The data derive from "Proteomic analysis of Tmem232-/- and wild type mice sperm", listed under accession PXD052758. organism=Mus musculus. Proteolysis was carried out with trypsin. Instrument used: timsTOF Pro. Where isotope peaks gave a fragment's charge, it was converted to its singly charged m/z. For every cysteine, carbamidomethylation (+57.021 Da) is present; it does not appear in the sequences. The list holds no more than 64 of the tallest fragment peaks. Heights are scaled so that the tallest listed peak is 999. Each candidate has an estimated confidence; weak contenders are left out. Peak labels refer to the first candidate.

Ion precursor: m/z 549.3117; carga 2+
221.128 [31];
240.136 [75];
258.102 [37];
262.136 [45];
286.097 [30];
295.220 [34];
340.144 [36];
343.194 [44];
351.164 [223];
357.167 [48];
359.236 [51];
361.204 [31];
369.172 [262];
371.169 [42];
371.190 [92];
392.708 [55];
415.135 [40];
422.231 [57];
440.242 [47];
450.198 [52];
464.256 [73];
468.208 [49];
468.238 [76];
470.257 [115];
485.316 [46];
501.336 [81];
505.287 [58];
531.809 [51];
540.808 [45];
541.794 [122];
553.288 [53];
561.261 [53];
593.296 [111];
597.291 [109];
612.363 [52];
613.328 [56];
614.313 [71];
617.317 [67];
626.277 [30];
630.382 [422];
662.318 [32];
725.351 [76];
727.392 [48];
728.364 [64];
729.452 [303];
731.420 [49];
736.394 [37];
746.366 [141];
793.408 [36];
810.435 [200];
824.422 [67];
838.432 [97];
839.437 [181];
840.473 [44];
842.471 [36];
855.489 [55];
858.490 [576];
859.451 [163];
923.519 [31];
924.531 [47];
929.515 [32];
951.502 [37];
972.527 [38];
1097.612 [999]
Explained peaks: {"b2": 240.136, "b3-H2O": 351.164, "b3": 369.172, "EQL internal": 371.190, "b4": 468.238, "VEQL internal": 470.257, "y4": 501.336, "precursor-NH3^2": 540.808, "b5": 597.291, "y5-H2O": 612.363, "y5": 630.382, "b6": 725.351, "y6": 729.452, "a7": 810.435, "b7": 838.432, "y7-H2O": 840.473, "y7": 858.490, "a8": 923.519, "b8": 951.502, "precursor": 1097.612}
Proposed peptides:
#1 (pyro)-QKEVEQLIK	0.99
PTMs: cyclisation to pyroglutamate on the N-terminus | Calculated monoisotopic mass: 1096.6128 Da | Matched intensity: 61% | Organism: Mus musculus | Neutral mass: 1096.609 Da